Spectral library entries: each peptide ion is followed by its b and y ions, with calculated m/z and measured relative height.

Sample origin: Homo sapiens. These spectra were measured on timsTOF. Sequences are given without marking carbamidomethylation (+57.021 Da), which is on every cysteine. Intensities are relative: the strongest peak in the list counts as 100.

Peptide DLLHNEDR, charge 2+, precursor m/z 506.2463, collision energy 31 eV
229.118 50 b2+
419.188 15 y3+
533.231 100 y4+
670.290 58 y5+
722.347 26 b6+
783.374 32 y6+
837.374 26 b7+

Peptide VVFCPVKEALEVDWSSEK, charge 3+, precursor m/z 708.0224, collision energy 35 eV
363.187 38 y3+
425.701 100 y7++
450.219 16 y4+
506.243 13 b4+
636.299 39 y5+
686.371 65 b12++
702.364 79 b6+
710.851 38 y12++
751.326 52 y6+
808.912 89 y14++
850.394 88 y7+
888.927 69 y15++
959.502 30 b8+
962.461 65 y16++
979.437 30 y8+
1030.539 53 b9+
1092.521 38 y9+
1163.558 45 y10+
1272.666 35 b11+
1292.600 30 y11+
1616.817 6 y14+

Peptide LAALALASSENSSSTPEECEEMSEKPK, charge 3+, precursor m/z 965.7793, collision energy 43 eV
185.128 38 b2+
244.166 37 y2+
256.166 26 b3+
369.250 19 b4+
372.261 37 y3+
440.287 100 b5+
501.303 31 y4+
553.371 32 b6+
569.249 34 y9++
588.335 43 y5+
624.408 33 b7+
633.771 39 y10++
698.292 23 y11++
711.440 33 b8+
719.376 23 y6+
746.818 32 y12++
797.342 32 y13++
798.472 19 b9+
840.858 22 y14++
848.418 35 y7+
884.374 32 y15++
927.515 13 b10+
927.890 36 y16++
977.461 16 y8+
984.912 31 y17++
1041.557 15 b11+
1049.433 28 y18++
1092.949 28 y19++
1136.465 49 y20++
1137.491 17 y9+
1171.984 71 y21++
1228.526 49 y22++
1264.044 33 y23++
1266.534 23 y10+
1320.586 26 y24++
1356.105 35 y25++
1391.623 4 y26++
1395.577 19 y11+
1492.629 16 y12+

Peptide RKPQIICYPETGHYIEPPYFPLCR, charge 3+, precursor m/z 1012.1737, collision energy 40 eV
525.266 74 y8++
623.399 52 b5+
692.355 41 y5+
928.977 76 b15++
993.499 67 b16++
1042.025 100 b17++
1049.524 21 y8+
1291.650 51 y10+

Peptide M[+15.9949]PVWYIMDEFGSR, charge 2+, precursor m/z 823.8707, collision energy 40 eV
344.164 15 b3+
466.241 85 y4+
530.243 100 b4+
595.283 70 y5+
693.307 36 b5+
710.310 100 y6+
806.391 52 b6+
841.351 95 y7+
937.431 70 b7+
954.435 68 y8+
1117.498 28 y9+
1303.578 75 y10+

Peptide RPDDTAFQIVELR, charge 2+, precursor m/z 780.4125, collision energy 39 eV
254.161 66 b2+
288.203 62 y2+
369.188 100 b3+
417.246 31 y3+
484.215 97 b4+
585.263 78 b5+
656.300 8 b6+
757.457 59 y6+
803.368 16 b7+
931.427 47 b8+
1044.511 86 b9+
1076.610 42 y9+
1191.637 19 y10+
1272.622 20 b11+
1385.706 52 b12+
1403.717 44 y12+

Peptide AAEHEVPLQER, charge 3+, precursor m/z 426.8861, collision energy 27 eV
272.124 57 b3+
304.162 100 y2+
321.682 91 y5++
432.220 51 y3+
545.304 71 y4+
642.357 97 y5+